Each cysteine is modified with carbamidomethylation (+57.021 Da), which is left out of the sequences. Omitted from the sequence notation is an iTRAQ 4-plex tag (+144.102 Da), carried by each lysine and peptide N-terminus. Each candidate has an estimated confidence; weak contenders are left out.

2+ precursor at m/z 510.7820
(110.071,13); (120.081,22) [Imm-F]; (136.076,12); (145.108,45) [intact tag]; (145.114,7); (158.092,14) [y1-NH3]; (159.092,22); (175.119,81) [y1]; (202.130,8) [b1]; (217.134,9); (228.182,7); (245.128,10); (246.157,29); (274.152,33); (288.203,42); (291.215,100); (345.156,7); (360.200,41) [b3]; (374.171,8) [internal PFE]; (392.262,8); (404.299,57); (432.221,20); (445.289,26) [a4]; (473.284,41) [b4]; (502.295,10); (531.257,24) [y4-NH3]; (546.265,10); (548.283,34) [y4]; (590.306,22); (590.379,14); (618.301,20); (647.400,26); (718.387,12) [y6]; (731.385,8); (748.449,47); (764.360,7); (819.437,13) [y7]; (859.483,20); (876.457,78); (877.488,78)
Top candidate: GTGIPFER (99%)
Modified residues: only the fixed ones; Formula: C43[13C]3H73N12[15N]O13; Theoretical neutral mass: 1019.5522 Da; Bonds covered: 5 of 7; Taxon: Mus musculus; Residues the ladder does not order: P5-E7

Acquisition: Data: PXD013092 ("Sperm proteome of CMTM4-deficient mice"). This sample is of Mus musculus origin. Sample conditions: material: sperm; itraq mix: Cmtm4 knockout and wild type. Digestion protease: trypsin. Spectra from Q Exactive.